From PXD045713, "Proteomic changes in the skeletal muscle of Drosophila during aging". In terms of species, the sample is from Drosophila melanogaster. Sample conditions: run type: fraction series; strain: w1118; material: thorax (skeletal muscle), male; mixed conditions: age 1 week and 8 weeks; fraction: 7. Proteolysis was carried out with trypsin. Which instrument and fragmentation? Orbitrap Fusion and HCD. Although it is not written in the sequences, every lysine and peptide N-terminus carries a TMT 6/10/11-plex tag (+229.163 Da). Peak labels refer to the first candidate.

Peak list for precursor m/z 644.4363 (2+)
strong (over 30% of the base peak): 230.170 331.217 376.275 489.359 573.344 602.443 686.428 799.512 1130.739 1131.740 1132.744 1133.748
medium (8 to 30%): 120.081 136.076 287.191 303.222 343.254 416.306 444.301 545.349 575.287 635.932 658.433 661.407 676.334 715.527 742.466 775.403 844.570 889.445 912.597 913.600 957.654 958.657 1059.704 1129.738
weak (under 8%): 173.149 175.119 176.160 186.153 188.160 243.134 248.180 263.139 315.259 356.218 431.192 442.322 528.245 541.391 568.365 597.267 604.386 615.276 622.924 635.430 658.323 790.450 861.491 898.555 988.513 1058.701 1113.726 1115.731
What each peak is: 376.275 y1 +K | 489.359 y2 +L | 602.443 y3 +L | 715.527 y4 +L | 844.570 y5 +E | 957.654 y6 +L | 331.217 b1 +T | 444.301 b2 +L | 573.344 b3 +E | 686.428 b4 +L | 799.512 b5 +L | 912.597 b6 +L | 303.222 a1 | 416.306 a2 | 545.349 a3 | 658.433 a4 | 635.430 precursor-H2O++ | 243.134 int. LE | 356.218 int. LEL | 230.170 whole tag | 913.600 b6 M+1
Proposed sequence: TLELLLK
Confidence in the match: 35%
Alternative assignments: TIELILK [30%]; TIEILLK [30%]
The I/L forms fit the peaks equally well.
Neutral mass: 1286.858 Da